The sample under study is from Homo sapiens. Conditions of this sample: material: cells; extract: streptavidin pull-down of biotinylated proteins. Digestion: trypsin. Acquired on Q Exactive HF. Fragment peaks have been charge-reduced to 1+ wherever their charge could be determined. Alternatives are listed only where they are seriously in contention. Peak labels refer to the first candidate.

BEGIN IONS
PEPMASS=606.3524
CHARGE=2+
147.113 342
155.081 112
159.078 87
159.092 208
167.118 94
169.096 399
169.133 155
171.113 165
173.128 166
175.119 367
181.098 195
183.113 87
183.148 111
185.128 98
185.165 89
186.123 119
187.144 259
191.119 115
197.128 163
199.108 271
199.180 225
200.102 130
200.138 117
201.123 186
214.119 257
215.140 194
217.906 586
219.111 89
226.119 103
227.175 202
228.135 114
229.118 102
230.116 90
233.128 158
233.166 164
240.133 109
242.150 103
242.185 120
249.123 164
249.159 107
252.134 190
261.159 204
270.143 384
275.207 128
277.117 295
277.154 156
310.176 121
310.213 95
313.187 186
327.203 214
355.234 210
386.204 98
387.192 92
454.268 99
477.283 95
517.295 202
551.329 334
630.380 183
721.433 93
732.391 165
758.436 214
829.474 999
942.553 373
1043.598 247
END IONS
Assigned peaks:
ion	m/z
y1 +K	147.113
y4 +LQE	517.295
y5 +L	630.380
y6 +Q	758.436
y7 +A	829.474
y8 +I	942.553
y9 +T	1043.598
b2 +AP	169.096
b3 +T	270.143
b5 +IA	454.268
y3-H2O	386.204
b3-H2O	252.134
a3	242.150
internal IAQ	313.187
internal QLL	355.234
Top candidate: APTIAQLLQEK, high
Modifications: none
Molecular formula: C54H94N14O17
Theoretical neutral mass: 1210.6921 Da
Error: -1.6 ppm
Share of listed intensity explained: 34%
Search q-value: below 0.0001
Protein's organism: Homo sapiens
Precursor neutral mass: 1210.690 Da